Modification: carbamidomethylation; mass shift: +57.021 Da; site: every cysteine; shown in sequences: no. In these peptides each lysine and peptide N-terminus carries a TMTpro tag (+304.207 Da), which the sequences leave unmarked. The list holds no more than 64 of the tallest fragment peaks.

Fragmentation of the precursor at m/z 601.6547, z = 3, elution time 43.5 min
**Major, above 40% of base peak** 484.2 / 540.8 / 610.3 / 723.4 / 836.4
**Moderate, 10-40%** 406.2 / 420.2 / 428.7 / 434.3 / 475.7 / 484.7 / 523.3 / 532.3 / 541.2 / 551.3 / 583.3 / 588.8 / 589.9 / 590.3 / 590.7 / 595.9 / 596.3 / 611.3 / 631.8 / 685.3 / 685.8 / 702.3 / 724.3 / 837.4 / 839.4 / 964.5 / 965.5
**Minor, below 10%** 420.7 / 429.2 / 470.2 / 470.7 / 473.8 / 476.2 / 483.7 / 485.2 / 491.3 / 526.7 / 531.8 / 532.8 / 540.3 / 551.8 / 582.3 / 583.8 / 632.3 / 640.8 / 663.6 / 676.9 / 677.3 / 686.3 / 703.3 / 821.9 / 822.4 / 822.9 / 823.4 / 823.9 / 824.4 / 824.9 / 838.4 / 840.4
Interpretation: EGPNHQLISYQGR (high, 99%)
Modifications: only the fixed ones
Calculated mass: 1801.9396 Da
Mass error: +1.5 ppm
Explained intensity: 64%
Backbone bonds with an ion: 8 of 12
Observed mass: 1801.942 Da
Order not fixed by the main ion series: P3-N4, Y10-R13
Annotated peaks:
484.2 b6++
540.8 b7++
836.4 y7
723.4 y6
610.3 y5
595.9 parent-H2O+++
702.3 b4
837.4 y7 iso1
964.5 y8
724.3 y6 iso1
420.2 b5++
839.4 b5
523.3 y4
434.3 b1
611.3 y5 iso1
551.3 y9++
406.2 a1
631.8 b9-H2O++
965.5 y8 iso1
685.8 y12++
703.3 b4 iso1
473.8 y8-H2O++
822.4 b5-NH3
640.8 b9++
491.3 b2
840.4 b5 iso1

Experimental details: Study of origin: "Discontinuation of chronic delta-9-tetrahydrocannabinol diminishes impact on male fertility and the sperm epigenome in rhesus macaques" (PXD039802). The sample originates from Macaca mulatta. Sample details: run type: fraction series; material: seminal fluid; mixed conditions: pre-THC, moderate THC, heavy THC and post-discontinuation samples plus pooled reference. The proteins underwent trypsin digestion. The peptides were measured on Orbitrap Fusion. Fragment m/z values are accurate only to about 0.5.